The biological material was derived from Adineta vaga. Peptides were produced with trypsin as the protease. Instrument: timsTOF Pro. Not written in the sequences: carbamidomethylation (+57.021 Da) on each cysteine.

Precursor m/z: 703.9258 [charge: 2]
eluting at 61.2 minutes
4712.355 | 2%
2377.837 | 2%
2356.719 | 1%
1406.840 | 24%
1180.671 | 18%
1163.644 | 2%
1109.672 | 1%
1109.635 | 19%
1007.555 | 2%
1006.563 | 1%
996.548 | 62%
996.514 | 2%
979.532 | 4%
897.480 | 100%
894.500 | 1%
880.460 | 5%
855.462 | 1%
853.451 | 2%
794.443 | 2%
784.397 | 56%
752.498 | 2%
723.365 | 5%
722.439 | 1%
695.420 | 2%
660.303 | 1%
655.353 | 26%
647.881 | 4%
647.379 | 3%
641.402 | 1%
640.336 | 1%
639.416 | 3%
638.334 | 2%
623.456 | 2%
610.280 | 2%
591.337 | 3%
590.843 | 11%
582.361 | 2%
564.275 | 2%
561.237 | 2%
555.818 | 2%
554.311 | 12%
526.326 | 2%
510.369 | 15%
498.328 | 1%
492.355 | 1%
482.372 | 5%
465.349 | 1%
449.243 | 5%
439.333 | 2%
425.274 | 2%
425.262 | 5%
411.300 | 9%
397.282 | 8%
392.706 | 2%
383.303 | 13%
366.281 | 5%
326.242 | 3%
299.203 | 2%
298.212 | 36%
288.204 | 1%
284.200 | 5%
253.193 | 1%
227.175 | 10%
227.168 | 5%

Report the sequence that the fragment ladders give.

The uncharged mass of the precursor at m/z 703.9258 (2+) is 1405.837 Da.

Here is the y series, read from the C-terminus and starting from water plus a proton (19.018):
y2 288.204: +269.186 = a gap consistent with L/I + R
y3 425.262: +137.058 = H
y4 554.311: +129.049 = E
y5 655.353: +101.042 = T
y6 784.397: +129.044 = E
y7 897.480: +113.083 = L/I
y8 996.548: +99.068 = V
y9 1109.635: +113.087 = L/I
y10 1180.671: +71.036 = A
Last y ion to whole peptide (MH+): 226.17 = maybe L/I + L/I

b-ion ladder, read starting at the N-terminus, from a single proton (1.007):
b2 227.175: +226.168 = maybe L/I + L/I
b3 298.212: +71.037 = A
b4 411.300: +113.088 = L/I
b5 510.369: +99.069 = V
b6 623.456: +113.087 = L/I
b7 752.498: +129.042 = E

The steps fix [226.168]ALVLETEH[269.186], where a mass stands for residues that they leave open. L stands for leucine or isoleucine, which have the same mass.

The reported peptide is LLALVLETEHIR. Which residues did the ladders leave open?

226.168: LL, 226.168 by calculation
269.186: IR, 269.185 by calculation
Total: 1405.829 Da calculated, 1405.837 Da from the precursor.

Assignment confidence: 0.99
Explained peaks: {"b(2)": 227.175, "y(2)": 288.204, "b(3)": 298.212, "internal-LVL": 326.242, "a(4)": 383.303, "y(6)^2": 392.706, "internal-LALV": 397.282, "b(4)": 411.300, "y(3)": 425.262, "y(7)^2": 449.243, "a(5)": 482.372, "b(5)-H2O": 492.355, "b(5)": 510.369, "y(4)": 554.311, "y(10)^2": 590.843, "b(6)": 623.456, "y(5)-NH3": 638.334, "y(11)^2": 647.379, "y(11)^2 iso1": 647.881, "y(5)": 655.353, "prec-NH3^2": 695.420, "b(7)": 752.498, "y(6)": 784.397, "y(7)-NH3": 880.460, "y(7)": 897.480, "y(8)-NH3": 979.532, "y(8)": 996.548, "y(9)": 1109.635, "y(10)-NH3": 1163.644, "y(10)": 1180.671, "prec": 1406.840}